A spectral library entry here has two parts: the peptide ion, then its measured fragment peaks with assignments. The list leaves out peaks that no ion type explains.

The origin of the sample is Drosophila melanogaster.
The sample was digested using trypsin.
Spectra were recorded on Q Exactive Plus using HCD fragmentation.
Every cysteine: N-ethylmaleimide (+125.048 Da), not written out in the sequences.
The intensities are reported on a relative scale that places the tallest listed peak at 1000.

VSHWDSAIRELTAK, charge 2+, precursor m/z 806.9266
* 129.102[334] (y1-H2O)
* 130.087[146] (y1-NH3)
* 147.113[279] (y1)
* 200.139[69] (y2-H2O)
* 201.124[122] (y2-NH3)
* 218.150[209] (y2)
* 225.099[70] (int(SH))
* 306.156[315] (b3-H2O)
* 319.198[252] (y3)
* 324.146[67] (int(HW))
* 324.167[590] (b3)
* 432.282[77] (y4)
* 439.172[61] (int(HWD))
* 482.251[136] (a4)
* 510.247[130] (b4)
* 561.324[59] (y5)
* 591.288[97] (b10^2)
* 625.273[302] (b5)
* 645.344[85] (y11^2)
* 647.831[81] (b11^2)
* 689.349[129] (b12-H2O^2)
* 698.355[203] (b12^2)
* 704.871[55] (y12-H2O^2)
* 705.366[76] (y12-NH3^2)
* 713.876[1000] (y12^2)
* 717.429[103] (y6)
* 724.868[205] (b13-H2O^2)
* 733.874[287] (b13^2)
* 748.393[53] (y13-H2O^2)
* 757.393[332] (y13^2)
* 797.921[598] (p-H2O^2)
* 896.431[59] (b8)
* 901.546[60] (y8)
* 988.579[387] (y9)
* 1103.606[502] (y10)
* 1181.569[84] (b10)
* 1289.685[555] (y11)
* 1294.655[130] (b11)
* 1395.702[69] (b12)
* 1396.708[74] (b12+i)
* 1466.740[70] (b13)
Probability: 99%

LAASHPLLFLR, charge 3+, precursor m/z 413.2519
* 86.097[1000] (imm L/I)
* 110.072[373] (imm H)
* 115.087[30] (int(AA-CO))
* 120.081[75] (imm F)
* 143.082[29] (int(AA))
* 157.134[224] (a2)
* 175.119[81] (y1)
* 183.149[40] (int(PL-CO))
* 185.129[97] (b2)
* 197.104[40] (int(SH-CO))
* 207.088[19] (int(SH-H2O))
* 211.145[25] (int(PL))
* 225.099[95] (int(SH))
* 235.119[28] (int(HP))
* 271.177[14] (y2-NH3)
* 278.125[76] (int(ASH-H2O))
* 288.203[24] (y2)
* 296.136[98] (int(ASH))
* 324.228[17] (int(PLL))
* 367.173[69] (int(AASH))
* 379.750[52] (y6^2)
* 435.271[39] (y3)
* 448.280[114] (y7^2)
* 482.792[17] (y8-H2O^2)
* 491.795[40] (y8^2)
* 518.310[13] (y9-H2O^2)
* 527.315[113] (y9^2)
* 548.355[83] (y4)
* 562.833[283] (y10^2)
* 661.441[69] (y5)
* 741.467[17] (y6-NH3)
* 758.493[692] (y6)
* 895.553[12] (y7)
* 982.586[16] (y8)
Probability: 99%

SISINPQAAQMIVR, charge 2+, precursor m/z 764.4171
* 173.129[423] (a2)
* 175.119[214] (y1)
* 183.113[33] (b2-H2O)
* 200.140[39] (int(IN-CO))
* 201.124[385] (b2)
* 226.119[70] (int(PQ))
* 228.135[62] (int(IN))
* 270.145[276] (b3-H2O)
* 274.188[61] (y2)
* 288.156[218] (b3)
* 297.156[43] (int(PQA))
* 315.166[171] (int(SIN))
* 383.229[158] (b4-H2O)
* 387.273[37] (y3)
* 497.274[46] (b5-H2O)
* 507.283[309] (y9^2)
* 515.285[35] (b5)
* 518.311[50] (y4)
* 564.303[82] (y10^2)
* 646.373[48] (y5)
* 717.408[127] (y6)
* 788.445[148] (y7)
* 916.504[71] (y8)
* 1013.557[1000] (y9)
* 1127.600[420] (y10)
* 1240.685[37] (y11)
* 1327.714[66] (y12)
Probability: 99%

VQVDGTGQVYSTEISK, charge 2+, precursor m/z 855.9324
* 129.102[136] (y1-H2O)
* 130.086[73] (y1-NH3)
* 147.113[83] (y1)
* 200.140[109] (a2)
* 211.108[214] (b2-NH3)
* 228.134[1000] (b2)
* 234.145[122] (y2)
* 327.203[119] (b3)
* 442.230[52] (b4)
* 577.318[47] (y5)
* 664.353[172] (y6)
* 827.414[290] (y7)
* 926.482[114] (y8)
* 1054.541[57] (y9)
* 1111.562[303] (y10)
* 1212.613[63] (y11)
* 1269.635[224] (y12)
* 1384.657[367] (y13)
* 1465.718[53] (y14-H2O)
* 1483.728[455] (y14)
Probability: 99%